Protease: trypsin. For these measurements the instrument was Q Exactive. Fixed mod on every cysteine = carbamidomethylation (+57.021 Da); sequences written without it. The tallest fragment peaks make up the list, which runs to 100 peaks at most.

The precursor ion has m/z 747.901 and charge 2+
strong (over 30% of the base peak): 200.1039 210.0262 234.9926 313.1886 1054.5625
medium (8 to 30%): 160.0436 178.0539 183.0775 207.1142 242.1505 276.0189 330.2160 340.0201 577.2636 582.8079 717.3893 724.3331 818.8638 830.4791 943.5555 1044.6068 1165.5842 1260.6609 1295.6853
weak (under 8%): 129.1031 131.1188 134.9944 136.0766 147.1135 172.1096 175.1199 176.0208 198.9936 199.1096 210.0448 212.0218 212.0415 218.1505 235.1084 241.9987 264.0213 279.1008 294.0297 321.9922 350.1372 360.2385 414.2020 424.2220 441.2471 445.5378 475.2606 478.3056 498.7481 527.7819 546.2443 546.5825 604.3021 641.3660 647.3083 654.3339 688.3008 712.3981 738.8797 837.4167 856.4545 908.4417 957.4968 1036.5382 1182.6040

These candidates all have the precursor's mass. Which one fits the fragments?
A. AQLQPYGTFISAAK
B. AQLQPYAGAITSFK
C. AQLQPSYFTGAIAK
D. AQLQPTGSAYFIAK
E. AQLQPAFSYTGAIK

D, that is, AQLQPTGSAYFIAK.

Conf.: very high, 99%
Assignments: {"147.1135": "y1 +K", "218.1505": "y2 +A", "478.3056": "y4 +FI", "641.3660": "y5 +Y", "712.3981": "y6 +A", "856.4545": "y8 +GS", "957.4968": "y9 +T", "1054.5625": "y10 +P", "527.7819": "y10^2+", "1182.6040": "y11 +Q", "1295.6853": "y12 +L", "200.1039": "b2 +AQ", "313.1886": "b3 +L", "441.2471": "b4 +Q", "129.1031": "y1-H2O", "1036.5382": "y10-H2O", "1165.5842": "y11-NH3", "582.8079": "y11-H2O^2+", "183.0775": "b2-NH3", "424.2220": "b4-NH3", "837.4167": "b9-NH3", "172.1096": "a2", "199.1096": "internal PT", "207.1142": "internal AY-CO", "235.1084": "internal AY", "242.1505": "internal QL", "414.2020": "internal PTGSA", "577.2636": "internal PTGSAY", "136.0766": "immonium Y"}